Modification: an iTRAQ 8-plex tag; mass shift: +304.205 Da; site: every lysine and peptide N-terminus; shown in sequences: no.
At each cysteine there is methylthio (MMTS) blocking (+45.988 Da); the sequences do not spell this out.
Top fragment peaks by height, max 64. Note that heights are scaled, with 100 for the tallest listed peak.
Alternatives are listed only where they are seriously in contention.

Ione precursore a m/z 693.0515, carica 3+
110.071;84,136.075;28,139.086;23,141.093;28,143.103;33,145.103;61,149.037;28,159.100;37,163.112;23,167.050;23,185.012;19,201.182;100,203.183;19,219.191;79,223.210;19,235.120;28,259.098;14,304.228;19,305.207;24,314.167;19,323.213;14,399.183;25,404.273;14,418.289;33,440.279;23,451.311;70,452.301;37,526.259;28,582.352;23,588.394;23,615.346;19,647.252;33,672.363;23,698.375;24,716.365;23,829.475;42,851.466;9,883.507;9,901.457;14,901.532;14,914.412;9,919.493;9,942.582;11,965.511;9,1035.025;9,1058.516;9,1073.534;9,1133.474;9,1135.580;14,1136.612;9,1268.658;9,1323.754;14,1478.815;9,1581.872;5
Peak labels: y1 = 451.311, y2 = 582.352, y5 = 901.457, y7 = 1135.580, b2 = 615.346, b4 = 829.475, y9-H2O++ = 672.363, b3-H2O = 698.375, imm. H = 110.071, imm. Y = 136.075
Candidate: FYTLIPHDFGMK - 0.90
PTMs: only the fixed ones; Molecular formula: C85[13C]14H149N21[15N]2O23S; Monoisotopic mass: 2076.1328 Da; Error: -0.1 ppm; Explained intensity: 25%; Bond coverage: 6 of 11; From protein: Poly [ADP-ribose] polymerase 1 (PARP1, P09874); Location: 736-747; Protein's organism: Homo sapiens; Neutral mass: 2076.133 Da; Residues whose order the peaks leave open: F1-Y2, T3-L4, P6-H7, D8-G10

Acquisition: Taxonomy: Homo sapiens. The sample: strain: Calu-3; material: cells. Proteins were proteolysed with trypsin. What were the spectra measured on? TripleTOF 5600.